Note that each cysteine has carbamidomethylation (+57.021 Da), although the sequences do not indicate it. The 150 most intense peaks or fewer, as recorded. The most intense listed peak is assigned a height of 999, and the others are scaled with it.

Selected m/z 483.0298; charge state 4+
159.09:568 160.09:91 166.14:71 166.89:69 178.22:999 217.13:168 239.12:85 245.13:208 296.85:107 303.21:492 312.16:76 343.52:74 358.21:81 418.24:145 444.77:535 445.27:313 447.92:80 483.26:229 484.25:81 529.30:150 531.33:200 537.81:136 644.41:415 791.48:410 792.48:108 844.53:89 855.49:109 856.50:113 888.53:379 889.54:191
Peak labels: 159.09 (W immonium) | 160.09 (W immonium iso1) | 217.13 (internal PF-CO) | 245.13 (internal PF) | 296.85 (y7³⁺) | 303.21 (y2) | 358.21 (internal PFL) | 418.24 (y3) | 444.77 (y7²⁺) | 445.27 (y7²⁺ iso1) | 529.30 (y8-NH3²⁺) | 531.33 (y4) | 537.81 (y8²⁺) | 644.41 (y5) | 791.48 (y6) | 792.48 (y6 iso1) | 855.49 (b7) | 856.50 (b7 iso1) | 888.53 (y7) | 889.54 (y7 iso1)
Interpretation: IGIK[GG]ESLWPFLIDKR
Reliability: very strong, 99%
Lower-ranked matches: none close
Mods: a diglycine remnant of ubiquitin on K4 | Precursor error: +0.9 ppm | Share of listed intensity explained: 73% | Bonds covered: 7 of 14 | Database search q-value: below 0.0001 | From protein: Methionine adenosyltransferase 2 subunit beta (MAT2B, Q9NZL9) | Location: 313-327 | Species: Homo sapiens | Neutral mass: 1928.090 Da | Residues whose order the peaks leave open: I1-L7, K14-R15

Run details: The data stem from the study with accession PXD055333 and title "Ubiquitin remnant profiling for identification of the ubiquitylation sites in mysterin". Source species: Homo sapiens. Sample conditions: strain: HEK293T; material: cells; genotype: mysterin RING finger mutant (H4014N) overexpression; extract: K-ε-GG ubiquitin remnant peptide enrichment. The protease here was trypsin. Spectra from Orbitrap Fusion Lumos, fragmentation method HCD.